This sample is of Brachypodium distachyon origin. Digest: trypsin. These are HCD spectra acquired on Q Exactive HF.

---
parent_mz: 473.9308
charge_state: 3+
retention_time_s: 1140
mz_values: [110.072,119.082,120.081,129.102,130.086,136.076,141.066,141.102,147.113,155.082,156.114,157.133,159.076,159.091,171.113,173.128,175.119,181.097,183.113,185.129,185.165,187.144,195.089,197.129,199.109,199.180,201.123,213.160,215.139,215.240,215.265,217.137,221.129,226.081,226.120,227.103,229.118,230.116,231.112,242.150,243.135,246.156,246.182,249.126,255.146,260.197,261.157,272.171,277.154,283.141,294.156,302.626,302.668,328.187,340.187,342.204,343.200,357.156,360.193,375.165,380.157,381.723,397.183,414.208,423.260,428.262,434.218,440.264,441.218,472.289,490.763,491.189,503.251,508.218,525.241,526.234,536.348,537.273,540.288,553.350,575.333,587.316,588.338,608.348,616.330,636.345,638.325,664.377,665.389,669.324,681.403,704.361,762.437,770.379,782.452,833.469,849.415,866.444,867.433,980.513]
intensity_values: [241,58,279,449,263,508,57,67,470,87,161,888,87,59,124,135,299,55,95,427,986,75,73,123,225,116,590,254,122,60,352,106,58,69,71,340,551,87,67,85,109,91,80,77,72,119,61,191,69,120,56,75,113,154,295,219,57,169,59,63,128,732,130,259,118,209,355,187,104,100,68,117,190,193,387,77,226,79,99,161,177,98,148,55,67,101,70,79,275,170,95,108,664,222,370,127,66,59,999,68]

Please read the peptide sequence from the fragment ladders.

The neutral mass of the precursor (m/z 473.9308, 3+) is 1418.771 Da.

y series read C-terminus first; origin at water plus a proton (19.018):
y1 147.113: +128.095 = K
y2 246.182: +99.069 = V
y4 440.264: +194.082 = perhaps G + H (order unknown)
y5 553.350: +113.086 = L/I
y6 681.403: +128.053 = Q
y7 782.452: +101.049 = T
From the last y ion to the whole peptide (MH+): 637.33 = an unassigned stretch

Here is the b series, read from the N-terminus and starting from a proton (1.007):
b2 155.082: +154.075 = perhaps G + P (order unknown)
b3 226.120: +71.038 = A
b4 283.141: +57.021 = G
b5 397.183: +114.042 = N
b6 525.241: +128.058 = Q
b7 638.325: +113.084 = L/I
b9 867.433: +229.108 = perhaps Q + T (order unknown)
b10 980.513: +113.080 = L/I

Combined: [154.075]AGNQLTQL[194.082]VK. These steps give only the mass of each gap. L stands for leucine or isoleucine, which have the same mass.

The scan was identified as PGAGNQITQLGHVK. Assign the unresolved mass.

PG accounts for the 154.075 gap (calc. 154.074).
GH accounts for the 194.082 gap (calc. 194.080).
Whole peptide: calculated 1418.763 Da, measured 1418.771.

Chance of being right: 99%
Fragment annotation: 110.072 -> H immonium, 129.102 -> y1-H2O+, 130.086 -> y1-NH3+, 147.113 -> y1+, 155.082 -> b2+, 226.120 -> b3+, 246.182 -> y2+, 255.146 -> a4+, 283.141 -> b4+, 294.156 -> int GHV, 343.200 -> int QIT, 380.157 -> b5-NH3+, 397.183 -> b5+, 440.264 -> y4+, 508.218 -> b6-NH3+, 525.241 -> b6+, 553.350 -> y5+, 638.325 -> b7+, 664.377 -> y6-NH3+, 681.403 -> y6+, 782.452 -> y7+, 849.415 -> b9-H2O+, 867.433 -> b9+, 980.513 -> b10+